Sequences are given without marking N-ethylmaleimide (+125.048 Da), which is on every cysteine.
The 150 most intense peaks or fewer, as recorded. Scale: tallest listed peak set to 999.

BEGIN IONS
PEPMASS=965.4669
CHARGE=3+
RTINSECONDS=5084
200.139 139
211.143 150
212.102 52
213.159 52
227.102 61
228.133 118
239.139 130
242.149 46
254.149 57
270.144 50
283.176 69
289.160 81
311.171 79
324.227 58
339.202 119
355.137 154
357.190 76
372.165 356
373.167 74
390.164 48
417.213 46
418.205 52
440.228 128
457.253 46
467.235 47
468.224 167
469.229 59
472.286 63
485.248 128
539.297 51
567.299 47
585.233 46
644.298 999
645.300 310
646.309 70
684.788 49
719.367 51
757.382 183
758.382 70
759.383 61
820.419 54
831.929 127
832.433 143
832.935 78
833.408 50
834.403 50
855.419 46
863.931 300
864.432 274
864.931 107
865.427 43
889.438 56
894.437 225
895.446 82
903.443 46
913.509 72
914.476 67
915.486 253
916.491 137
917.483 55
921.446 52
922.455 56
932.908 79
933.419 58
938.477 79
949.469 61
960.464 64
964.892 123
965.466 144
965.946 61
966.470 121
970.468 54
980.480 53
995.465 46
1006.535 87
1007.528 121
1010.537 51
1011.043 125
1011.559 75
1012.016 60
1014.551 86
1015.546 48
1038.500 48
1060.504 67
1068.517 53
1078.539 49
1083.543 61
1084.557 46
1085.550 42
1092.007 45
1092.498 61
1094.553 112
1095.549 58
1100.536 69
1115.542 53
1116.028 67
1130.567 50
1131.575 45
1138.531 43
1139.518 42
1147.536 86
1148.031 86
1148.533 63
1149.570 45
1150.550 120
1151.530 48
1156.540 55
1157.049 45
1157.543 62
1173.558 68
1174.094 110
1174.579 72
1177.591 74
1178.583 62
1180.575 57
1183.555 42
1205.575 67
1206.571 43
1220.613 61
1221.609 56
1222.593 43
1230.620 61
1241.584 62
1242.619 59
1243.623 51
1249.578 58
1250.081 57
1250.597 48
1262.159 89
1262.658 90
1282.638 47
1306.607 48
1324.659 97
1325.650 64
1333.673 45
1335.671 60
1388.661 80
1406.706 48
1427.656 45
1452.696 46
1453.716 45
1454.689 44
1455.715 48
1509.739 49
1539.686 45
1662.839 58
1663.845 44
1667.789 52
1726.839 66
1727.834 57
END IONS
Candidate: QGWLVQCLDPLQFM[+15.9949]SLHIPEENR, 99%
Modifications: oxidation on M14
Calculated monoisotopic mass: 2893.3891 Da
Bonds covered: 15 of 22
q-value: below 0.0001
Peak labels: 200.14 is VQ-CO internal; 211.14 is PL internal; 213.16 is LV internal; 227.10 is PE internal; 228.13 is VQ internal; 242.15 is LQ internal; 289.16 is y2; 339.20 is PLQ internal; 355.14 is b3-NH3; 357.19 is GWL internal; 372.17 is b3; 373.17 is b3 iso1; 418.21 is y3; 457.25 is a4; 467.24 is b4-H2O; 468.22 is b4-NH3; 469.23 is IPEE internal; 485.25 is b4; 585.23 is QCLD internal; 644.30 is y5; 645.30 is y5 iso1; 646.31 is y5 iso2; 757.38 is y6; 758.38 is y6 iso1; 759.38 is y6 iso2; 831.93 is y14-CH4SO²⁺; 832.43 is y14-CH4SO²⁺ iso1; 832.94 is y14-CH4SO²⁺ iso2; 855.42 is y14-NH3²⁺; 863.93 is y14²⁺; 864.43 is y14²⁺ iso1; 864.93 is y14²⁺ iso2; 865.43 is y14²⁺ iso3; 889.44 is y15-CH4SO²⁺; 894.44 is y7; 895.45 is y7 iso1; 921.45 is y15²⁺; 965.47 is p³⁺; 1007.53 is y8; 1060.50 is b17-H2O²⁺; 1092.01 is y17²⁺; 1094.55 is y9; 1095.55 is y9 iso1; 1147.54 is y18-NH3²⁺; 1148.03 is y18-NH3²⁺ iso1; 1148.53 is y18-NH3²⁺ iso2; 1174.58 is b19²⁺; 1177.59 is y10-CH4SO; 1205.58 is y19²⁺; 1241.58 is y10; 1324.66 is y11-CH4SO; 1388.66 is y11; 1726.84 is y14; 1727.83 is y14 iso1

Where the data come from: Organism of origin: Rattus norvegicus. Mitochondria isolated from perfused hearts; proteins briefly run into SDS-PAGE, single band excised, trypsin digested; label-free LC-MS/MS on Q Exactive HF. Recorded for this sample: material: cardiac mitochondria; treatment: ex vivo ischemia-reperfusion; medium: hyperglycemic Krebs-Henseleit buffer. Digestion of the proteins employed trypsin. Acquired on Q Exactive HF.